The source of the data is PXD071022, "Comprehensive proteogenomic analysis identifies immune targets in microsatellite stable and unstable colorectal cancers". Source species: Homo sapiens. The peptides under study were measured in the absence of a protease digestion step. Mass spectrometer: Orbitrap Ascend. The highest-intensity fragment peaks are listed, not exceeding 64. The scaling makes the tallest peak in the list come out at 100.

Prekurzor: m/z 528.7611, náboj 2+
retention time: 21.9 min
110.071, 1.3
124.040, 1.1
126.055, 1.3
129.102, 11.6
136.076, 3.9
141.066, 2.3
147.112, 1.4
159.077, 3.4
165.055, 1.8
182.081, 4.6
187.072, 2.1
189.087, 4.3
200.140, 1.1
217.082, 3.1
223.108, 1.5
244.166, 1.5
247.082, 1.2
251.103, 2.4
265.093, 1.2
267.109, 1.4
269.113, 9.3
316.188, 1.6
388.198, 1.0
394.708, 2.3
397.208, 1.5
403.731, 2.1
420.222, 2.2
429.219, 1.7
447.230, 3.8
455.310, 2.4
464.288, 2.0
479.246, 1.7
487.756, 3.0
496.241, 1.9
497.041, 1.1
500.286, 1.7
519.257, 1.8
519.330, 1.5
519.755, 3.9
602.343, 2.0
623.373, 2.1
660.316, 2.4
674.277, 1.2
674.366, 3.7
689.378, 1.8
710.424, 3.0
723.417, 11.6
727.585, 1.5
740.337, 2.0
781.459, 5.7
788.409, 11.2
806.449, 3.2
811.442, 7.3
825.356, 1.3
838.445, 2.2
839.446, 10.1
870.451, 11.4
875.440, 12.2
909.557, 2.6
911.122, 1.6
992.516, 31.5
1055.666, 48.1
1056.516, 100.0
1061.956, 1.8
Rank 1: GEM(ox)GRLKSY (near certain, 99%)
Modifications: oxidation on M3
Molecular formula: C44H73N13O15S
Theoretical neutral mass: 1055.5070 Da
Precursor mass error: +0.6 ppm
Intensity explained: 52%
Bonds covered: 5 of 8
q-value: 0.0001
Species: Homo sapiens
Measured neutral mass: 1055.508 Da
Order not fixed by the main ion series: G1-E2, G4-L6
Annotated peaks: 182.08 = y_1, 269.11 = y_2, 397.21 = y_3, 723.42 = y_6, 870.45 = y_7, 187.07 = b_2, 660.32 = b_6, 788.41 = b_7, 394.71 = b_7++, 875.44 = b_8, 251.10 = y_2-H2O, 806.45 = y_7-CH4SO, 811.44 = b_8-CH4SO, 429.22 = b_8-H2O++, 159.08 = a_2, 519.76 = prec-H2O++, 1056.52 = prec, 455.31 = int GRLK, 136.08 = imm. Y